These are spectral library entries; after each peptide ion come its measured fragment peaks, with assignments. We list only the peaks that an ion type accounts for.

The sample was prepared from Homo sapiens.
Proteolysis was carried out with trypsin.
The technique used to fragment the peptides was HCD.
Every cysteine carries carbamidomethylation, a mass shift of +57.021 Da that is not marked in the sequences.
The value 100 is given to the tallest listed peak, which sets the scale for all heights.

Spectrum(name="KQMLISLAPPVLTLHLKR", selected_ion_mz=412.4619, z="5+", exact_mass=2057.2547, x=[104.054,110.072,141.103,169.098,169.135,173.130,175.120,185.129,197.130,201.125,240.136,251.151,257.162,260.108,272.161,277.184,294.182,303.215,333.724,373.192,384.251,388.204,391.923,416.301,440.792,443.266,473.295,484.265,490.326,491.790,501.289,529.846,538.854,553.362,587.380,614.374,622.898,666.449,701.404,767.493,814.484,880.578,885.526,1076.701], int=[9,23,26,12,19,100,17,4,12,48,5,9,10,8,9,15,8,5,10,9,25,22,44,11,47,9,4,12,10,4,74,4,68,26,87,10,25,16,4,24,12,20,11,27], label=["immonium M","immonium H","AP-CO internal","AP internal","PV-CO internal","IS-CO internal","y1","LA internal","PV internal","IS internal","b2-NH3","b4²⁺","b2","QM internal","SLA internal","y4²⁺","PPV internal","y2","y5²⁺","QML internal","y6²⁺","b3","y10³⁺","y3","y7²⁺","b8²⁺","a4","b4-NH3","y8²⁺","b9²⁺","b4","y9-H2O²⁺","y9²⁺","y4","y10²⁺","b5","y11²⁺","y5","b6","y6","b7","y7","b8","y9"])
Chance of being right: 99%

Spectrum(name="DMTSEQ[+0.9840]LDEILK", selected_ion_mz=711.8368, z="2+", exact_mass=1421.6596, x=[102.055,104.053,129.102,130.086,147.113,161.092,171.076,189.086,217.081,219.079,229.118,245.077,247.074,259.091,260.197,330.112,346.123,348.121,358.161,373.280,417.141,487.202,502.322,617.350,730.431,988.516,1075.546,1176.603], int=[21,5,21,16,28,9,73,9,12,100,9,25,47,3,19,12,4,12,15,9,4,9,13,12,16,18,25,16], label=["immonium E","immonium M","y1-H2O","y1-NH3","y1","TS-CO internal","TS-H2O internal","TS internal","SE internal","a2","LD internal","DE internal","b2","EQ[+0.9840] internal","y2","b3-H2O","SEQ[+0.9840] internal","b3","Q[+0.9840]LD internal","y3","b4-H2O","EQ[+0.9840]LD internal","y4","y5","y6","y8","y9","y10"])
Chance of being right: 99%

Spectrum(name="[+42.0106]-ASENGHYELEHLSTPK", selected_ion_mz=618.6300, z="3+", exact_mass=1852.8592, x=[110.071,129.102,130.086,136.075,147.112,183.076,195.087,226.153,244.165,319.631,341.697,345.212,380.193,432.244,465.683,545.330,608.811,612.947,621.225,638.254,646.763,677.343,682.388,705.856,755.340,811.434,818.877,827.391,870.914,924.518,1053.551,1216.615], int=[66,37,11,30,18,38,13,24,100,14,18,18,11,27,14,24,14,28,11,12,18,12,32,24,14,25,32,11,14,29,25,33], label=["immonium H","y1-H2O","y1-NH3","immonium Y","y1","b2-H2O","GH internal","y2-H2O","y2","b6²⁺","y6²⁺","y3","LEH internal","y4","b8²⁺","y5","y10²⁺","p-NH3³⁺","b6-NH3","b6","b11-NH3²⁺","y11²⁺","y6","y12²⁺","b13²⁺","y7","y14-NH3²⁺","y14²⁺","y15²⁺","y8","y9","y10"])
Chance of being right: 90%